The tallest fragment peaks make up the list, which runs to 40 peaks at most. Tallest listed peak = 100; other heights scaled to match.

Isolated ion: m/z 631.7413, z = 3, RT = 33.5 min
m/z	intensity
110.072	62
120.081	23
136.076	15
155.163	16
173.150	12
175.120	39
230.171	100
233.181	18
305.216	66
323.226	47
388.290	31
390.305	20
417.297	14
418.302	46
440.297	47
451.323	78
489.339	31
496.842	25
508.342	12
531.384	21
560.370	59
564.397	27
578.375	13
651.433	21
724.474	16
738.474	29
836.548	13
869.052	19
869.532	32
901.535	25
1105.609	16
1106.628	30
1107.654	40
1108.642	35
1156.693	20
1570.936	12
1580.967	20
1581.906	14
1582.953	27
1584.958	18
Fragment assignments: y1 +K(tmtpro) (451.323) | y2 +I (564.397) | y3 +S (651.433) | y4 +S (738.474) | y5 +Y (901.535) | y8 +AAL (1156.693) | b3(2+) +(tmtpro)-K(tmtpro)AA (440.297) | b4(2+) +L (496.842) | b5(2+) +Y (578.375) | immonium Y (136.076) | whole tag (305.216)
Peptide call: (tmtpro)-K(tmtpro)AALYSSIK(tmtpro)
Conf.: almost certain, 99%
Formula: C69[13C]21H152N14[15N]6O22
Precursor error: +5.5 ppm
Explained intensity: 30%
Bonds covered: 7 of 8
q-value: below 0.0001

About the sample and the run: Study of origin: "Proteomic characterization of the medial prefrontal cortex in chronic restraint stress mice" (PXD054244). The sample was sourced from Mus musculus. Recorded for this sample: material: medial prefrontal cortex. Proteins were subjected to digestion with trypsin. Run on Orbitrap Fusion Lumos.